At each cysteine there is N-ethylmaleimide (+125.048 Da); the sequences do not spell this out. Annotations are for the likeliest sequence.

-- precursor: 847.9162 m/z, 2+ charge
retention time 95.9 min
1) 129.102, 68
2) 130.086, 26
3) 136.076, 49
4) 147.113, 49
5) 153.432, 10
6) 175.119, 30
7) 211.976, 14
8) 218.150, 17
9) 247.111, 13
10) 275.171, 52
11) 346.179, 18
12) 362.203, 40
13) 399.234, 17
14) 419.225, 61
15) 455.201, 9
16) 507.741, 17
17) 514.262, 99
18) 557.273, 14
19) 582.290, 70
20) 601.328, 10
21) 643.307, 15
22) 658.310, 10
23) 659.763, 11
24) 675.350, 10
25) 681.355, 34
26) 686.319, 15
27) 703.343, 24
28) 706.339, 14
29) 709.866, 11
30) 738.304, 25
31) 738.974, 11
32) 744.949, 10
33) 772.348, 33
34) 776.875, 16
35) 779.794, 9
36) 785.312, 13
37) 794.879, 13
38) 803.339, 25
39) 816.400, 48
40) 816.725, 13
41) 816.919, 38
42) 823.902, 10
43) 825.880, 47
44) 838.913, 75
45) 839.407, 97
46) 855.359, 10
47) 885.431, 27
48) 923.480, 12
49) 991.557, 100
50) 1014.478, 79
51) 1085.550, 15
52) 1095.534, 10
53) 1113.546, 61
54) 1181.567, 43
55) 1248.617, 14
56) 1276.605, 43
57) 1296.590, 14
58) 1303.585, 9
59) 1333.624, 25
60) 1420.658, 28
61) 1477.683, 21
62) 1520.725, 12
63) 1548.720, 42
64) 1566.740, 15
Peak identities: 129.102 is y1-H2O, 130.086 is y1-NH3, 136.076 is imm Y, 147.113 is y1, 218.150 is y2, 275.171 is y3, 362.203 is y4, 399.234 is b3, 419.225 is y5, 507.741 is b8++, 514.262 is b4, 557.273 is b9++, 582.290 is y6, 643.307 is b5, 658.310 is b11-H2O++, 681.355 is y7, 772.348 is b6, 838.913 is parent-H2O++, 839.407 is parent-NH3++, 885.431 is b7, 923.480 is y9, 1014.478 is b8, 1085.550 is a9, 1095.534 is b9-H2O, 1113.546 is b9, 1181.567 is y11, 1248.617 is a10, 1276.605 is b10, 1296.590 is y12, 1333.624 is b11, 1420.658 is b12, 1477.683 is b13, 1520.725 is y14-H2O, 1548.720 is b14
Candidate peptides:
#1 RIEDEELEVYGSGAK | secure
Modified residues: none | Molecular formula: C72H115N19O28 | Calculated monoisotopic mass: 1693.8159 Da | Mass error: +1.2 ppm | Intensity explained: 68% | Bonds covered: 12 of 14 | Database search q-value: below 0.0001 | From protein: Cleavage and polyadenylation specificity factor subunit 1 (Cpsf160, Q9V726) | Residues: 459-473 | Taxon: Drosophila melanogaster | Measured neutral mass: 1693.818 Da

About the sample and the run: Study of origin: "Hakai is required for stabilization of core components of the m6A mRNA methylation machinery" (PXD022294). Material from Drosophila melanogaster was analysed. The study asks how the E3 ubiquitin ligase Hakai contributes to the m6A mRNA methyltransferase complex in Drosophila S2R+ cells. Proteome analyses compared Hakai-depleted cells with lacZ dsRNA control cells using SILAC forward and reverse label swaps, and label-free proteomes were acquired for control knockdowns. Recorded for this sample: strain: S2R+; material: cells; genotype: control knockdown (lacZ dsRNA). Proteolytic enzyme: trypsin. Fragmentation was carried out by HCD, with Q Exactive Plus as the instrument.